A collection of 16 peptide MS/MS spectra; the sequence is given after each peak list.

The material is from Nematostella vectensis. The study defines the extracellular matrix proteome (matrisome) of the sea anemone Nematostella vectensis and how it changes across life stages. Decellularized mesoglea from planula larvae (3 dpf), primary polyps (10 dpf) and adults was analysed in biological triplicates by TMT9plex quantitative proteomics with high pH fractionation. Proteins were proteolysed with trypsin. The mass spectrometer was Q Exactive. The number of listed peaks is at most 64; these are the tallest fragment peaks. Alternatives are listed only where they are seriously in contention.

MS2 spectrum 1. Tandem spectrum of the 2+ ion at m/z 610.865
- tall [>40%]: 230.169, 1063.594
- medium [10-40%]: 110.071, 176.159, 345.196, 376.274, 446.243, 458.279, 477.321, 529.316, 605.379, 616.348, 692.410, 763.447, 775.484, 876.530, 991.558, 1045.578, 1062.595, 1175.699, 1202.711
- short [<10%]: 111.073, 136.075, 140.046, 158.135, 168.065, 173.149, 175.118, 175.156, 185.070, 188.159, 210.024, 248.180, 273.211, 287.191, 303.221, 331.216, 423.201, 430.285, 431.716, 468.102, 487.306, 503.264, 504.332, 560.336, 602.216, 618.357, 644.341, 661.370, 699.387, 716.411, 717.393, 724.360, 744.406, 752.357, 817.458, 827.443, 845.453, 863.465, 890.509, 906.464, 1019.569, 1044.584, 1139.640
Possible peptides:
#1 [+229.1629]-DIASTQK[+229.1629] [0.99]
Modified residues: a TMT 6/10/11-plex tag on the N-terminus and a TMT 6/10/11-plex tag on K7
Theoretical neutral mass: 1219.7178 Da
Intensity explained: 39%
Protein: AP-5 complex subunit mu-1 (NEMVEDRAFT_v1g108249, A7S7Z0)
Protein positions: 163-169
Order not shown by the fragments: none
Identified fragments:
- tag ion, 230.17
- b1, 345.20
- y1, 376.27
- a2, 430.29
- b2, 458.28
- y2-NH3, 487.31
- y2, 504.33
- b3, 529.32
- y3, 605.38
- b4, 616.35
- y4, 692.41
- b5-H2O, 699.39
- b5, 717.39
- y5, 763.45
- a6, 817.46
- b6-H2O, 827.44
- b6, 845.45
- y6, 876.53

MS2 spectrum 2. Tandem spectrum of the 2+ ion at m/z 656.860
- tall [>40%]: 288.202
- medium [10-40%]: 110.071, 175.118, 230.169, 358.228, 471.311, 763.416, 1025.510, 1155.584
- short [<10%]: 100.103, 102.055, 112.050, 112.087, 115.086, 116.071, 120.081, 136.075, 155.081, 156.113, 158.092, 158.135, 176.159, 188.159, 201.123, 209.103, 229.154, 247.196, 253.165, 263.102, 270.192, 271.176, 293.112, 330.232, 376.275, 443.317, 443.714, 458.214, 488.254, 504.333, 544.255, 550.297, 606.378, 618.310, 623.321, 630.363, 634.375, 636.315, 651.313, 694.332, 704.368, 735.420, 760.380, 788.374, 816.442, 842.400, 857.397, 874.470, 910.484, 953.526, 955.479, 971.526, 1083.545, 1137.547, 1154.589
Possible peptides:
#1 [+229.1629]-QLYEFDIR [0.99]
Modified residues: a TMT 6/10/11-plex tag on the N-terminus
Theoretical neutral mass: 1311.7026 Da
Intensity explained: 68%
Protein: Sulfatase N-terminal domain-containing protein (NEMVEDRAFT_v1g80221, A7RFZ5)
Protein positions: 329-336
Order not shown by the fragments: none
Identified fragments:
- Imm-E, 102.06
- Imm-R-NH3, 112.09
- Imm-F, 120.08
- Imm-Y, 136.08
- y1-NH3, 158.09
- y1, 175.12
- tag ion, 230.17
- internal-FD, 263.10
- y2-H2O, 270.19
- y2-NH3, 271.18
- y2, 288.20
- internal-YE, 293.11
- a1, 330.23
- b1, 358.23
- a2, 443.32
- b2, 471.31
- y4, 550.30
- a3, 606.38
- b3, 634.38
- a4, 735.42
- b4, 763.42
- y6, 842.40
- b5, 910.48
- y7, 955.48
- b6, 1025.51

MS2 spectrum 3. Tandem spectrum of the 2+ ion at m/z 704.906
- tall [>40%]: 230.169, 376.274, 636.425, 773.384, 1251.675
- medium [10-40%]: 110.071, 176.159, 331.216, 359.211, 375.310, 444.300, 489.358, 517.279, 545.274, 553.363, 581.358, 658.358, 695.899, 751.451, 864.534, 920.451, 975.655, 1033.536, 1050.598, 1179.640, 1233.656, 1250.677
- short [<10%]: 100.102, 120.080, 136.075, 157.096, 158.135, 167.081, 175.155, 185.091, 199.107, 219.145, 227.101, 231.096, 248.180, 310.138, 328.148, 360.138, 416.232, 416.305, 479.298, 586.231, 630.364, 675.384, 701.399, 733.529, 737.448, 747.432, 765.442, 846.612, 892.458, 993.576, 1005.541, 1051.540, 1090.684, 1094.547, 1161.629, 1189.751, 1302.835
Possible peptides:
#1 [+229.1629]-EGELDFLK[+229.1629] [0.99]
Modified residues: a TMT 6/10/11-plex tag on the N-terminus and a TMT 6/10/11-plex tag on K8
Theoretical neutral mass: 1407.8015 Da
Intensity explained: 58%
Protein: Major vault protein (NEMVEDRAFT_v1g238247, A7RH80)
Protein positions: 835-842
Order not shown by the fragments: none
Identified fragments:
- Imm-F, 120.08
- tag ion, 230.17
- a1, 331.22
- b1, 359.21
- y1, 376.27
- b2, 416.23
- y2, 489.36
- a3, 517.28
- b3, 545.27
- a4, 630.36
- y3, 636.43
- b4, 658.36
- precursor-H2O++, 695.90
- y4, 751.45
- b5, 773.38
- y5, 864.53
- a6, 892.46
- b6, 920.45
- y6, 993.58
- a7, 1005.54
- b7, 1033.54
- y7, 1050.60

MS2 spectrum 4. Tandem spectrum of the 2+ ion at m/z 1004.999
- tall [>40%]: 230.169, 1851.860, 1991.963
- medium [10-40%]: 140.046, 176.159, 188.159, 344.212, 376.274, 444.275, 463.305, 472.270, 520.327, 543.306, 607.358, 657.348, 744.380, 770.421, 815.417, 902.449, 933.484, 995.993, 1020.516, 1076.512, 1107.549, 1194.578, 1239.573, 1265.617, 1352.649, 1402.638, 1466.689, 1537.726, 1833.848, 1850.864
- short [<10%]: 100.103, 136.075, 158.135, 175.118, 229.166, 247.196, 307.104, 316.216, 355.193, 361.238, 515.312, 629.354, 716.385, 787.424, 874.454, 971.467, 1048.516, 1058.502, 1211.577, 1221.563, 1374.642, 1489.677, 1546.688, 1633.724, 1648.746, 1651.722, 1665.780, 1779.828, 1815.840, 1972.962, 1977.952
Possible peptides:
#1 [+229.1629]-NQANSASSSYYSGSK[+229.1629] [0.99]
Modified residues: a TMT 6/10/11-plex tag on the N-terminus and a TMT 6/10/11-plex tag on K15
Theoretical neutral mass: 2007.9903 Da
Intensity explained: 73%
Protein: C3H1-type domain-containing protein (NEMVEDRAFT_v1g242949, A7S573)
Protein positions: 234-248
Order not shown by the fragments: none
Identified fragments:
- Imm-Y, 136.08
- tag ion, 230.17
- a1, 316.22
- b1, 344.21
- y1, 376.27
- a2, 444.28
- y2, 463.31
- b2, 472.27
- a3, 515.31
- y3, 520.33
- b3, 543.31
- y4, 607.36
- a4, 629.35
- b4, 657.35
- a5, 716.39
- b5, 744.38
- y5, 770.42
- a6, 787.42
- b6, 815.42
- a7, 874.45
- b7, 902.45
- y6, 933.48
- b8-H2O, 971.47
- precursor-H2O++, 995.99
- y7, 1020.52
- a9, 1048.52
- b9-H2O, 1058.50
- b9, 1076.51
- y8, 1107.55
- y9, 1194.58
- a10, 1211.58
- b10-H2O, 1221.56
- b10, 1239.57
- y10, 1265.62
- y11, 1352.65
- a11, 1374.64
- b11, 1402.64
- y12, 1466.69
- b12, 1489.68
- y13, 1537.73
- b13, 1546.69
- b14, 1633.72
- y14-NH3, 1648.75
- y14, 1665.78

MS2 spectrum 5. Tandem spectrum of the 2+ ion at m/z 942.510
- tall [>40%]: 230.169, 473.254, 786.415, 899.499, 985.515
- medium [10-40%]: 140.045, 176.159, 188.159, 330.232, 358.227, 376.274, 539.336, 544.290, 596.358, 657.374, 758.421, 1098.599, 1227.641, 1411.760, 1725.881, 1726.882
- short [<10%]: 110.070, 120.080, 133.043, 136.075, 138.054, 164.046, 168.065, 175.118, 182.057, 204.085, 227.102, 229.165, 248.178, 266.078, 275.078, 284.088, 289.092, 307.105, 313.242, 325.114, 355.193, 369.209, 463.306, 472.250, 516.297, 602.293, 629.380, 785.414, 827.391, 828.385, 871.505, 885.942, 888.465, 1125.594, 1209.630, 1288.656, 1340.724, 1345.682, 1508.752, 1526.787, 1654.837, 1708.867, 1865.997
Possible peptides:
#1 [+229.1629]-QDALELPEYGYK[+229.1629] [0.99]
Modified residues: a TMT 6/10/11-plex tag on the N-terminus and a TMT 6/10/11-plex tag on K12
Theoretical neutral mass: 1883.0082 Da
Intensity explained: 77%
Protein: Methyltransferase domain-containing protein (NEMVEDRAFT_v1g240279, A7RRY0)
Protein positions: 169-180
Order not shown by the fragments: none
Identified fragments:
- Imm-Y, 136.08
- internal-PE, 227.10
- tag ion, 230.17
- a1, 330.23
- b1, 358.23
- y1, 376.27
- b2, 473.25
- a3, 516.30
- y2, 539.34
- b3, 544.29
- y3, 596.36
- a4, 629.38
- b4, 657.37
- a5, 758.42
- b5, 786.42
- a6, 871.51
- y5, 888.47
- b6, 899.50
- y6, 985.52
- y7, 1098.60
- b8, 1125.59
- y8-H2O, 1209.63
- y8, 1227.64
- b9, 1288.66
- y9, 1340.72
- b10, 1345.68
- y10, 1411.76
- b11, 1508.75
- y11, 1526.79

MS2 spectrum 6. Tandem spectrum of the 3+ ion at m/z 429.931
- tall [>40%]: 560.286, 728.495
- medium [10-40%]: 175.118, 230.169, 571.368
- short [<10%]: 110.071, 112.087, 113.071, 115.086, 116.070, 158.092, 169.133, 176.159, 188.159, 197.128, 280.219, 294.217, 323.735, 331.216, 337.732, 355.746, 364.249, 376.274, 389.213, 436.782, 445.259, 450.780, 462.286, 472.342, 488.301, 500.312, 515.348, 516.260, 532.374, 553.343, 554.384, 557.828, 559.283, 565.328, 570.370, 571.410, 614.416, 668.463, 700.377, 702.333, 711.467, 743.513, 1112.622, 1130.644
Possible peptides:
#1 [+229.1629]-TNDPVK[+229.1629]R [0.98]
Modified residues: a TMT 6/10/11-plex tag on the N-terminus and a TMT 6/10/11-plex tag on K6
Theoretical neutral mass: 1286.7712 Da
Intensity explained: 71%
Order not shown by the fragments: P4-V5
Identified fragments:
- Imm-R-NH3, 112.09
- y1-NH3, 158.09
- internal-PV-CO, 169.13
- y1, 175.12
- internal-PV, 197.13
- tag ion, 230.17
- b1, 331.22
- b2, 445.26
- y2-NH3, 515.35
- y2, 532.37
- internal-PVK[+229.1629], 554.38
- b3, 560.29
- y3-NH3, 614.42
- y4-NH3, 711.47
- y4, 728.50

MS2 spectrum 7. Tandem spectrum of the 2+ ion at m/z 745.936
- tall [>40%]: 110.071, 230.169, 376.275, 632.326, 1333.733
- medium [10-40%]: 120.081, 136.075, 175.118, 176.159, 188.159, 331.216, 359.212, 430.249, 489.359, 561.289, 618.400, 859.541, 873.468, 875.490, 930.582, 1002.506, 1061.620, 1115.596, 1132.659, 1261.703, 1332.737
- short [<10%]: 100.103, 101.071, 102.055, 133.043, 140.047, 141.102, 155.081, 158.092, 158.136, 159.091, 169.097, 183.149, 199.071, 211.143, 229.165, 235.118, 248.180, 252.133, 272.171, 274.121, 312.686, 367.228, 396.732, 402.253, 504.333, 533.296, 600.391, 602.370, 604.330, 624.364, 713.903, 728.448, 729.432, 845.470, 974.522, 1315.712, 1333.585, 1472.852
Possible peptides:
#1 [+229.1629]-EAMALQELK[+229.1629] [0.99]
Modified residues: a TMT 6/10/11-plex tag on the N-terminus and a TMT 6/10/11-plex tag on K9
Theoretical neutral mass: 1489.8580 Da
Intensity explained: 57%
Protein: Serine/threonine kinase-like domain-containing protein STKLD1 (NEMVEDRAFT_v1g204287, A7RZ36)
Protein positions: 49-57
Order not shown by the fragments: L5-Q6
Identified fragments:
- Imm-Q, 101.07
- Imm-E, 102.06
- tag ion, 230.17
- internal-AMA, 274.12
- a1, 331.22
- b1, 359.21
- y1, 376.28
- a2, 402.25
- b2, 430.25
- y2, 489.36
- a3, 533.30
- b3, 561.29
- y3-H2O, 600.39
- a4, 604.33
- y3, 618.40
- b4, 632.33
- y4-H2O, 728.45
- y4-NH3, 729.43
- a6, 845.47
- y5, 859.54
- b6, 873.47
- y6, 930.58
- b7, 1002.51
- y7, 1061.62
- b8, 1115.60
- y8, 1132.66

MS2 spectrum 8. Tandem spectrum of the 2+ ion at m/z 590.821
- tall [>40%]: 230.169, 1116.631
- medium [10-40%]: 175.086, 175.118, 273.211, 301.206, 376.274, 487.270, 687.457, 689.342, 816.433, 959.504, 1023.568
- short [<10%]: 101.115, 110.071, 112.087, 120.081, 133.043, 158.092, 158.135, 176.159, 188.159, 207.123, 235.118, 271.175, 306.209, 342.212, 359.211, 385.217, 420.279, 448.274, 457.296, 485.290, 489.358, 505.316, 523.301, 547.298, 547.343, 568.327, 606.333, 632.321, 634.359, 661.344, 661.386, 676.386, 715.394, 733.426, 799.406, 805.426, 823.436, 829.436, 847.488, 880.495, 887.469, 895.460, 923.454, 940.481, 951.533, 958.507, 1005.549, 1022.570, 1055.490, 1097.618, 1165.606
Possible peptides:
#1 [+229.1629]-APSM[+15.9949]FNIR [0.90]
Modified residues: a TMT 6/10/11-plex tag on the N-terminus and oxidation on M4
Theoretical neutral mass: 1179.6273 Da
Intensity explained: 30%
Protein: Small ribosomal subunit protein eS1 (v1g242621, A7S3J7)
Protein positions: 34-41
Order not shown by the fragments: P2-S3, F5-I7
Identified fragments:
- Imm-R-NH3, 112.09
- Imm-F, 120.08
- y1-NH3, 158.09
- y1, 175.12
- tag ion, 230.17
- y2-NH3, 271.18
- a1, 273.21
- b1, 301.21
- y3-NH3, 385.22
- a3, 457.30
- b3, 485.29
- b4-CH4SO, 568.33
- b4, 632.32
- b5-CH4SO, 715.39
- y7-CH4SO, 816.43
- b6-CH4SO, 829.44

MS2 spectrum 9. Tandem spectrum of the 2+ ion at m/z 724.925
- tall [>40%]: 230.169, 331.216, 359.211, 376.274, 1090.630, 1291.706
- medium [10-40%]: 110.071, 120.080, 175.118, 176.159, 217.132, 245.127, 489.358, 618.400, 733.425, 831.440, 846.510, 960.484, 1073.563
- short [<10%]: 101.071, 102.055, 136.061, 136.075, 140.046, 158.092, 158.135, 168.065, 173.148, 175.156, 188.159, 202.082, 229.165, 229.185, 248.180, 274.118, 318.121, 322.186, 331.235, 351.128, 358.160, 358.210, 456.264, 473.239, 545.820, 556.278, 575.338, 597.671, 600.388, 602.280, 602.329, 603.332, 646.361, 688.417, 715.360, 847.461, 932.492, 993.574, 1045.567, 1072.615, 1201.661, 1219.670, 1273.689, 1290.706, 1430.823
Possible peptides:
#1 [+229.1629]-EPFLDEIK[+229.1629] [0.99]
Modified residues: a TMT 6/10/11-plex tag on the N-terminus and a TMT 6/10/11-plex tag on K8
Theoretical neutral mass: 1447.8328 Da
Intensity explained: 75%
Protein: Phosphatidylinositol 4-kinase type 2 (NEMVEDRAFT_v1g123184, A7SM03)
Protein positions: 289-296
Order not shown by the fragments: none
Identified fragments:
- Imm-E, 102.06
- Imm-F, 120.08
- internal-PF-CO, 217.13
- tag ion, 230.17
- internal-PF, 245.13
- a1, 331.22
- internal-LDE, 358.16
- y4-H2O++, 358.21
- b1, 359.21
- y1, 376.27
- b2, 456.26
- internal-PFLD, 473.24
- y2, 489.36
- y7++, 545.82
- a3, 575.34
- y3-H2O, 600.39
- internal-PFLDE, 602.28
- b3, 603.33
- y3, 618.40
- internal-PFLDEI, 715.36
- y4, 733.43
- b5, 831.44
- y5, 846.51
- a6, 932.49
- b6, 960.48
- y6, 993.57
- a7, 1045.57
- y7-H2O, 1072.62
- b7, 1073.56
- y7, 1090.63

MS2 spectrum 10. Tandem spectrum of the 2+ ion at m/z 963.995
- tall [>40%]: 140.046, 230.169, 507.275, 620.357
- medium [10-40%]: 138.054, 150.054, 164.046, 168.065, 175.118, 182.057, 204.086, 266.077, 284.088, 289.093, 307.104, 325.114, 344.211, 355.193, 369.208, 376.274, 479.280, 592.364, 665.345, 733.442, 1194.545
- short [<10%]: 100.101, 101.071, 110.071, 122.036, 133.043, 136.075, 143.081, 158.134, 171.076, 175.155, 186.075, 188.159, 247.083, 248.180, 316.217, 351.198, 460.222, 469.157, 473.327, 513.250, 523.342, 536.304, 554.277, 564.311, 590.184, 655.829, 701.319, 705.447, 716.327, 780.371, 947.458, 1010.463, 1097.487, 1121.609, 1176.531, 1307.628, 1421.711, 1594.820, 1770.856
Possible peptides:
#1 [+229.1629]-NYIIPSTEDEC[+57.0215]K[+229.1629] [0.99]
Modified residues: a TMT 6/10/11-plex tag on the N-terminus, carbamidomethylation on C11 and a TMT 6/10/11-plex tag on K12
Theoretical neutral mass: 1925.9810 Da
Intensity explained: 44%
Protein: Protein DD3-3 (NEMVEDRAFT_v1g190366, A7SJ97)
Protein positions: 231-242
Order not shown by the fragments: T7-E8
Identified fragments:
- Imm-C(cam), 133.04
- Imm-Y, 136.08
- tag ion, 230.17
- a1, 316.22
- b1, 344.21
- y1, 376.27
- a2, 479.28
- b2, 507.28
- y2, 536.30
- a3, 592.36
- b3, 620.36
- y3, 665.35
- a4, 705.45
- b4, 733.44
- y4, 780.37
- y6, 1010.46
- y7, 1097.49
- y8-H2O, 1176.53
- y8, 1194.55
- y9, 1307.63

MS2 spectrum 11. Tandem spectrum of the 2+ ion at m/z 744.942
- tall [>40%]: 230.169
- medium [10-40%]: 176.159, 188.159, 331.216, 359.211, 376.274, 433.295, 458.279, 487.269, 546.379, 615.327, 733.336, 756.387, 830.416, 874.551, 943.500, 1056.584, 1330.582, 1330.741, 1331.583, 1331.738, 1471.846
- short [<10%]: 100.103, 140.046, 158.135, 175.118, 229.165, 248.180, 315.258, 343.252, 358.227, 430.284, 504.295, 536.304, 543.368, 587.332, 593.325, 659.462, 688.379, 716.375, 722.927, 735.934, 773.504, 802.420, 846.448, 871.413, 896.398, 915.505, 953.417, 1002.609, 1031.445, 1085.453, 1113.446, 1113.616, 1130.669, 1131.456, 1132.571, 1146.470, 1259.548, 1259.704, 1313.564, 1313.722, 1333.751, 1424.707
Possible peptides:
#1 [+229.1629]-EQQTNIIGK[+229.1629] [0.99]
Modified residues: a TMT 6/10/11-plex tag on the N-terminus and a TMT 6/10/11-plex tag on K9
Theoretical neutral mass: 1487.8713 Da
Intensity explained: 52%
Protein: K Homology domain-containing protein (NEMVEDRAFT_v1g247556, A7SUX0)
Protein positions: 423-431
Order not shown by the fragments: none
Identified fragments:
- tag ion, 230.17
- a1, 331.22
- b1, 359.21
- y1, 376.27
- y2, 433.30
- b2, 487.27
- y3, 546.38
- a3, 587.33
- b3, 615.33
- y4, 659.46
- a4, 688.38
- b4, 716.38
- precursor-H2O++, 735.93
- y5, 773.50
- a5, 802.42
- b5, 830.42
- y6, 874.55
- a6, 915.51
- b6, 943.50
- y7, 1002.61
- b7, 1056.58
- y8, 1130.67

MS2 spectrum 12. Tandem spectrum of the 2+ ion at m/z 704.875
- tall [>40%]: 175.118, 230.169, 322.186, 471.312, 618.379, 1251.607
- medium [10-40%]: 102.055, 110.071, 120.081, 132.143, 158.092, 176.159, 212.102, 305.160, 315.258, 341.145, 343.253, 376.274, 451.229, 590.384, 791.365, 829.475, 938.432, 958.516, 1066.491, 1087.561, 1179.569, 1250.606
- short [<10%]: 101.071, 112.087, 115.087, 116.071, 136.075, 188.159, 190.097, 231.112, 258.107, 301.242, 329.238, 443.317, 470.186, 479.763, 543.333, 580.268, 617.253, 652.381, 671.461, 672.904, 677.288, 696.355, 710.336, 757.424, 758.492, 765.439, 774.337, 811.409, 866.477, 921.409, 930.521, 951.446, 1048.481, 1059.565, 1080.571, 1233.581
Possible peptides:
#1 [+229.1629]-IQFPNEEFR [0.99]
Modified residues: a TMT 6/10/11-plex tag on the N-terminus
Theoretical neutral mass: 1407.7350 Da
Intensity explained: 69%
Protein: Gasdermin pore forming domain-containing protein (NEMVEDRAFT_v1g248453, A7T146)
Protein positions: 355-363
Order not shown by the fragments: P4-N5
Identified fragments:
- Imm-Q, 101.07
- Imm-E, 102.06
- Imm-R-NH3, 112.09
- Imm-F, 120.08
- y1-NH3, 158.09
- y1, 175.12
- internal-PN, 212.10
- tag ion, 230.17
- y2-NH3, 305.16
- a1, 315.26
- y2, 322.19
- internal-PNE, 341.15
- b1, 343.25
- a2, 443.32
- y3, 451.23
- internal-PNEE, 470.19
- b2, 471.31
- y4, 580.27
- a3, 590.38
- internal-PNEEF, 617.25
- b3, 618.38
- y5-NH3, 677.29
- precursor-NH3++, 696.36
- y6-NH3, 774.34
- y6, 791.37
- b5, 829.48
- y7-NH3, 921.41
- a6, 930.52
- y7, 938.43
- b6, 958.52
- y8-H2O, 1048.48
- a7, 1059.57
- y8, 1066.49
- b7, 1087.56

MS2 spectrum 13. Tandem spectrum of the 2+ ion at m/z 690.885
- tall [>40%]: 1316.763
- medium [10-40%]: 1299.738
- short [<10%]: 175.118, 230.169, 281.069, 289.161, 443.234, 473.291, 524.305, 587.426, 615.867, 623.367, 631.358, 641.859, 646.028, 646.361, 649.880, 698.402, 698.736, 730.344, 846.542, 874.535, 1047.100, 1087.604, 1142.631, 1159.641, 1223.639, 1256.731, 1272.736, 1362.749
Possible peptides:
#1 [+229.1629]-K[+229.1629]GTEAM[+15.9949]NR [0.90]
Modified residues: a TMT 6/10/11-plex tag on the N-terminus, a TMT 6/10/11-plex tag on K1 and oxidation on M6
Theoretical neutral mass: 1379.7597 Da
Intensity explained: 11%
Protein: Large ribosomal subunit protein uL13 (NEMVEDRAFT_v1g188032, A7SBZ8)
Protein positions: 94-101
Order not shown by the fragments: G2-E4
Identified fragments:
- y1, 175.12
- tag ion, 230.17
- y2, 289.16
- y4-CH4SO, 443.23
- b5++, 473.29
- b1, 587.43
- y7-CH4SO, 730.34
- a4, 846.54
- b4, 874.54

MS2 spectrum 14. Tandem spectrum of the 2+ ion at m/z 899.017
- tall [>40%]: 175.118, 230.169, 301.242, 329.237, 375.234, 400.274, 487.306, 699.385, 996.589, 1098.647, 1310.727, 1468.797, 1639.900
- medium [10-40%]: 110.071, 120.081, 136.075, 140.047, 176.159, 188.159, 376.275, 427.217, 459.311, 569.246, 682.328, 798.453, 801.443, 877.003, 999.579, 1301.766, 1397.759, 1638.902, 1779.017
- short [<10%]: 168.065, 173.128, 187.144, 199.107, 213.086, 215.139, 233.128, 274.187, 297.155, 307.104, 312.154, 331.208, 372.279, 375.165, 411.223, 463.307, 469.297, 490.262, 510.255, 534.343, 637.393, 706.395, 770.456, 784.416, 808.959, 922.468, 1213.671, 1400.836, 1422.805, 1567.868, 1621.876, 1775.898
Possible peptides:
#1 [+229.1629]-VASPDVVVPTLDTVR [0.99]
Modified residues: a TMT 6/10/11-plex tag on the N-terminus
Theoretical neutral mass: 1796.0247 Da
Intensity explained: 72%
Protein: Dynein heavy chain, cytoplasmic (NEMVEDRAFT_v1g241316, A7RXA1)
Protein positions: 2562-2576
Order not shown by the fragments: P9-L11
Identified fragments:
- y1, 175.12
- internal-TL-CO, 187.14
- internal-PT, 199.11
- internal-PD, 213.09
- internal-TL, 215.14
- tag ion, 230.17
- y2, 274.19
- a1, 301.24
- internal-PDV, 312.15
- b1, 329.24
- a2, 372.28
- y3, 375.23
- b2, 400.27
- internal-PDVV, 411.22
- internal-PTLD, 427.22
- a3, 459.31
- b3-H2O, 469.30
- b3, 487.31
- y4, 490.26
- b5, 699.39
- a6, 770.46
- y7-NH3, 784.42
- b6, 798.45
- y7, 801.44
- b8, 996.59
- y9, 999.58
- y10, 1098.65
- y11, 1213.67
- y12, 1310.73
- y13, 1397.76
- b12, 1422.81
- y14, 1468.80

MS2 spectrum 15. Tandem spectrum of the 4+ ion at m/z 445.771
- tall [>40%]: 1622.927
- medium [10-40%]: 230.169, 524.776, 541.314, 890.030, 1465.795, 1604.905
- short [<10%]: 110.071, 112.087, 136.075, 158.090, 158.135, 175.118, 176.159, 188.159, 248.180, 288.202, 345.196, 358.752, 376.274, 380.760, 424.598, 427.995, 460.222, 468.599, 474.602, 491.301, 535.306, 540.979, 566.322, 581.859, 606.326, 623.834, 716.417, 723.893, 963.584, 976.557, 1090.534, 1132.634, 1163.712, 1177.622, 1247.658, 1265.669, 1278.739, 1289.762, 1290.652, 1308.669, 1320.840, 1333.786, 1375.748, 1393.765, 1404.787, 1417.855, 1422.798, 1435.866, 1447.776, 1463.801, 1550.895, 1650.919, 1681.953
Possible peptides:
#1 [+229.1629]-DDK[+229.1629]K[+229.1629]DDK[+229.1629] [0.90]
Modified residues: a TMT 6/10/11-plex tag on the N-terminus, a TMT 6/10/11-plex tag on K3, a TMT 6/10/11-plex tag on K4 and a TMT 6/10/11-plex tag on K7
Theoretical neutral mass: 1779.0550 Da
Intensity explained: 18%
Protein: Matrin-type domain-containing protein (NEMVEDRAFT_v1g238693, A7RJ77)
Protein positions: 565-571
Order not shown by the fragments: none
Identified fragments:
- tag ion, 230.17
- b1, 345.20
- y1, 376.27
- b2, 460.22
- y2, 491.30
- y3, 606.33
- y4, 963.58
- b5, 1289.76
- y5, 1320.84
- b6, 1404.79
- y6-H2O, 1417.86
- y6, 1435.87

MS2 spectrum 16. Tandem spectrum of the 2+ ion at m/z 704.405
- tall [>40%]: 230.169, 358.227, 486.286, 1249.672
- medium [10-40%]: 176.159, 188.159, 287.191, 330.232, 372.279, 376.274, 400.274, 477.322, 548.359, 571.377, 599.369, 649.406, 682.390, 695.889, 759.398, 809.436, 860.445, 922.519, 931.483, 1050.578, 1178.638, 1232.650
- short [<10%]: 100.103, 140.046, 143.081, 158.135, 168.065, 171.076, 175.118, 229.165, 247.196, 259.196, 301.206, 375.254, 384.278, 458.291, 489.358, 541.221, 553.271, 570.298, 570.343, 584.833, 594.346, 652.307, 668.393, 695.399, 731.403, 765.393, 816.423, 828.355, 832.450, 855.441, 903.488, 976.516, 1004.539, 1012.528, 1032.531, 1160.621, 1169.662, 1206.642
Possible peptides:
#1 [+229.1629]-QQIC[+57.0215]TATK[+229.1629] [0.99]
Modified residues: a TMT 6/10/11-plex tag on the N-terminus, carbamidomethylation on C4 and a TMT 6/10/11-plex tag on K8
Theoretical neutral mass: 1406.7957 Da
Intensity explained: 64%
Protein: MACPF domain-containing protein (NEMVEDRAFT_v1g196263, A7RF41)
Protein positions: 930-937
Order not shown by the fragments: none
Identified fragments:
- tag ion, 230.17
- a1, 330.23
- b1, 358.23
- y1, 376.27
- a2, 458.29
- y2, 477.32
- b2, 486.29
- y3, 548.36
- a3, 571.38
- b3, 599.37
- y4, 649.41
- precursor-H2O++, 695.40
- precursor-NH3++, 695.89
- a4, 731.40
- b4, 759.40
- y5, 809.44
- a5, 832.45
- b5, 860.45
- a6, 903.49
- y6, 922.52
- b6, 931.48
- a7, 1004.54
- b7, 1032.53
- y7, 1050.58